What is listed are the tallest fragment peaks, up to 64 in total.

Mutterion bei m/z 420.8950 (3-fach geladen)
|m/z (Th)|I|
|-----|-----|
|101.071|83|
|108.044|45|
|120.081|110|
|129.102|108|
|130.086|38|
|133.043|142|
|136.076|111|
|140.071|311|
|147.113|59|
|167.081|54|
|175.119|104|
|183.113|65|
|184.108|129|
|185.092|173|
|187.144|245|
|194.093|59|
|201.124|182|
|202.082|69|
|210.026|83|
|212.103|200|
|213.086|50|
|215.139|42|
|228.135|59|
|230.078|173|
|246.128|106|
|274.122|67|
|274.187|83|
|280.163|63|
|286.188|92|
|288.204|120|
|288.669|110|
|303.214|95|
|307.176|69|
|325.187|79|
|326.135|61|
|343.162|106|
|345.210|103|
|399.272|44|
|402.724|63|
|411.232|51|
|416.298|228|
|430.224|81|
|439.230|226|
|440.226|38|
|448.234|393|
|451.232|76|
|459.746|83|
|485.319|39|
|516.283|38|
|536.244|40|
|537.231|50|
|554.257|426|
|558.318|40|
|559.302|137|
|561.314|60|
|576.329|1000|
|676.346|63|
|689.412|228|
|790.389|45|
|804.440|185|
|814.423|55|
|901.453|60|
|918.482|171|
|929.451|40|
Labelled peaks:
  147.113 y1
  303.214 y2
  416.298 y3
  576.329 y4
  288.669 y4++
  689.412 y5
  345.210 y5++
  804.440 y6
  402.724 y6++
  918.482 y7
  459.746 y7++
  516.283 y8++
  129.102 y1-H2O
  130.086 y1-NH3
  286.188 y2-NH3
  399.272 y3-NH3
  558.318 y4-H2O
  559.302 y4-NH3
  901.453 y7-NH3
  451.232 y7-NH3++
  212.103 b2-H2O
  213.086 b2-NH3
  325.187 b3-H2O
  439.230 b4-H2O
  554.257 b5-H2O
  101.071 a1
  187.144 internal TL-CO
  202.082 internal ND-CO
  215.139 internal TL
  228.135 internal LN
  230.078 internal ND
  246.128 internal IC[Carbamidomethyl]-CO
  274.122 internal IC[Carbamidomethyl]
  343.162 internal LND
  430.224 internal C[Carbamidomethyl]LR
  133.043 immonium C(cam)
Candidates, best first:
1. QTLNDIC[Carbamidomethyl]LRK 99%
Formula: C52H93N17O17S; Monoisotopic mass: 1259.6656 Da; Precursor mass error: -1.9 ppm; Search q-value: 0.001; Neutral mass: 1259.663 Da

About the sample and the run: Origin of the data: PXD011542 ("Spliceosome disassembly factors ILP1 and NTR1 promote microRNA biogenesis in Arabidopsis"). This one is from Arabidopsis thaliana. Sample conditions: material: flowers; genotype: ILP1-GFP transgenic; treatment: pull-down with ILP1-GFP bait; extract: GFP-Trap immunoprecipitate. Protease: trypsin. Spectra from LTQ Orbitrap Elite, fragmentation method HCD.